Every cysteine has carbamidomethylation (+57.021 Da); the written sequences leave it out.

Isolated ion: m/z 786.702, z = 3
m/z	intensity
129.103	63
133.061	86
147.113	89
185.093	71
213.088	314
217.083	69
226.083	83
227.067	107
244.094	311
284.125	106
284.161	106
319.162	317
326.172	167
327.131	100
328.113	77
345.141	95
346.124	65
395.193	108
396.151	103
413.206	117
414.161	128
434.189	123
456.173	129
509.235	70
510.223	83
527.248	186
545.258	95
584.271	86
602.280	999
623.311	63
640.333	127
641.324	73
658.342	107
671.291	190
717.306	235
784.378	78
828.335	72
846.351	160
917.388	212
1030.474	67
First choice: N[Deamidated]QTSLIPDLSEELAEDPADGDK, 80% or NQ[Deamidated]TSLIPDLSEELAEDPADGDK, 15%
The fragments leave the site open.
Species: Homo sapiens
Annotation (first sequence):
129.103	63	y1-H2O
133.061	86	n/a
147.113	89	y1
185.093	71	int. PD-CO
213.088	314	int. PD
217.083	69	int. SE
226.083	83	b2-H2O
227.067	107	b2-NH3
244.094	311	b2
284.125	106	int. DPA
284.161	106	n/a
319.162	317	y3
326.172	167	int. IPD
327.131	100	b3-H2O
328.113	77	b3-NH3
345.141	95	b3
346.124	65	int. SEE
395.193	108	n/a
396.151	103	n/a
413.206	117	int. PDLS
414.161	128	b4-H2O
434.189	123	y4
456.173	129	int. PADGD
509.235	70	n/a
510.223	83	n/a
527.248	186	b5-H2O
545.258	95	b5
584.271	86	y6-H2O
602.280	999	y6
623.311	63	n/a
640.333	127	b6-H2O
641.324	73	n/a
658.342	107	b6
671.291	190	int. PDLSEE
717.306	235	y7
784.378	78	n/a
828.335	72	y8-H2O
846.351	160	y8
917.388	212	y9
1030.474	67	y10

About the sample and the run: Sampled organism(s): Homo sapiens. Digestion was done with trypsin. Dissociation method: HCD.